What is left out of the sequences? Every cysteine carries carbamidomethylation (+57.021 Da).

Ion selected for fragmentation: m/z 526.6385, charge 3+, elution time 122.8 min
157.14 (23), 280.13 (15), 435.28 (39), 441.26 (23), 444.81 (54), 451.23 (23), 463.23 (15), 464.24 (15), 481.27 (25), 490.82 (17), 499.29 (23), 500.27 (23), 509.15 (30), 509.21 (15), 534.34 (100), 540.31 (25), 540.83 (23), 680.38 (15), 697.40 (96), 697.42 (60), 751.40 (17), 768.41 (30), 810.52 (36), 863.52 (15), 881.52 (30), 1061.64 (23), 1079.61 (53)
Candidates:
1) AINSIPTAIYVFLR | 90%
Elemental formula: C75H120N18O19; Error: -2.6 ppm; Matched intensity: 58%; Precursor neutral mass: 1576.894 Da
Matched peaks:
a2 157.14
y3 435.28
y7(2+) 441.26
b5-H2O 481.27
b5 499.29
y4 534.34
y9(2+) 540.31
y5-NH3 680.38
b7 697.40
b8-NH3 751.40
b8 768.41
b9 881.52
y9 1079.61

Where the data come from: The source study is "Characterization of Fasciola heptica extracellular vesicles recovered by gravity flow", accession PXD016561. Species of origin: Fasciola hepatica. The peptides come from proteins digested with trypsin.